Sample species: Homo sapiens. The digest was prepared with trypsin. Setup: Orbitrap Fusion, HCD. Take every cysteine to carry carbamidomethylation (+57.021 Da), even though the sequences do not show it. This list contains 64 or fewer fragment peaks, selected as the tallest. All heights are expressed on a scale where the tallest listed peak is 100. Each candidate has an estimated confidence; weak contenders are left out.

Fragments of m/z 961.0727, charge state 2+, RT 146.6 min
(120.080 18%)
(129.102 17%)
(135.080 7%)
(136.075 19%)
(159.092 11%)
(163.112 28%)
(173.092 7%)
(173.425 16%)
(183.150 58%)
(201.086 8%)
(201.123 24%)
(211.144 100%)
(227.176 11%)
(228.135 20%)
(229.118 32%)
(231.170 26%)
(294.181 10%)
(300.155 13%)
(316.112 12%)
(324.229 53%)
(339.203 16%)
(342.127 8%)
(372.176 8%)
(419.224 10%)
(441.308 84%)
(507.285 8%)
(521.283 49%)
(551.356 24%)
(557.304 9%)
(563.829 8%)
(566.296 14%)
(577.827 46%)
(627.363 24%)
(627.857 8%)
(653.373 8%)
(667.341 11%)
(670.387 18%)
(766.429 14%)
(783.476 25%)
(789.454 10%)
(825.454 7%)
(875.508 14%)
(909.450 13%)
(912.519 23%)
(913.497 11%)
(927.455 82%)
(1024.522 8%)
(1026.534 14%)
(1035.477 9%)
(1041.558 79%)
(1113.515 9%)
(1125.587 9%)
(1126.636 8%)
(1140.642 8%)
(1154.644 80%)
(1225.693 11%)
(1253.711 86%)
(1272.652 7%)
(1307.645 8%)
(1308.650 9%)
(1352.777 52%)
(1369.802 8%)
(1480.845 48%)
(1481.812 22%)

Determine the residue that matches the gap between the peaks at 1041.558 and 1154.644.
A residue mass of 113.084, that of leucine or isoleucine (L/I), matches the observed gap of 113.086.

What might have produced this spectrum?
KGGISNILEELVVQPLLV [99%]

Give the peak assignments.
231.17 is y2, 441.31 is y4, 557.30 is b6, 670.39 is b7, 783.48 is b8, 912.52 is b9, 1041.56 is b10, 521.28 is b10^2, 1154.64 is b11, 577.83 is b11^2, 1253.71 is b12, 627.36 is b12^2, 1352.78 is b13, 1480.85 is b14, 789.45 is b15^2, 339.20 is b4-17, 653.37 is b7-17, 1024.52 is b10-17, 183.15 is internal-PL-28, 201.12 is internal-IS, 211.14 is internal-PL, 227.18 is internal-IL, 228.14 is internal-NI, 324.23 is internal-PLL, 372.18 is internal-LEE

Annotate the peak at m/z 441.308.
Ion y4 is the peak at m/z 441.308: the last 4 residues (PLLV), charge 1+.

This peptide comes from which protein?
T-complex protein 1 subunit delta (CCT4, P50991), residues 497 to 514.

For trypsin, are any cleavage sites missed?
1, located after K1.

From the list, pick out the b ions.
b6, b7, b8, b9, b10, b11, b12, b13, b14 and b15.